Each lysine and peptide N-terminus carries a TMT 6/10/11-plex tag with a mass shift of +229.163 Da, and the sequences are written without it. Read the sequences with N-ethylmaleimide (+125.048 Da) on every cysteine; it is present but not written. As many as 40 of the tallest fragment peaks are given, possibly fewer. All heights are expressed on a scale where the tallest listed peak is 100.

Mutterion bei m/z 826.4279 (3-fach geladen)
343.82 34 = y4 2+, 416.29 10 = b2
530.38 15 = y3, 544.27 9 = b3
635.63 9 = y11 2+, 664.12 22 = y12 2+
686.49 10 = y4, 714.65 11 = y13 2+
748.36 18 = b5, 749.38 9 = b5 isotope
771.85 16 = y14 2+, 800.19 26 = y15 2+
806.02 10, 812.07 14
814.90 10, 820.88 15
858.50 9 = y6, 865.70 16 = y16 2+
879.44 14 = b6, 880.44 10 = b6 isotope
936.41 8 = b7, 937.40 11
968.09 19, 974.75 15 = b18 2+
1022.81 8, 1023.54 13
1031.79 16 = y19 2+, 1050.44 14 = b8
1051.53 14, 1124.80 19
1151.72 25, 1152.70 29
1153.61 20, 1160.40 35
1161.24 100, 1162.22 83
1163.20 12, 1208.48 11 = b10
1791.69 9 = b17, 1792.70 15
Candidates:
- GEQGFMGNTGPSGAVGDRGPK - 99%
Calculated monoisotopic mass: 2476.2535 Da
Precursor error: +3.4 ppm
Explained intensity: 41%
Backbone bonds with an ion: 11 of 20
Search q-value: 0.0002
Protein: Collagen alpha-2(IV) chain (Col4a2, P08122)
Position in protein: 1345-1365
Neutral mass: 2476.262 Da

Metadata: Sample organism: Mus musculus. Protein cleavage by trypsin. For these measurements the instrument was LTQ Orbitrap Velos and fragmentation was done by CID. MS2 resolution: low (0.5 m/z tolerance).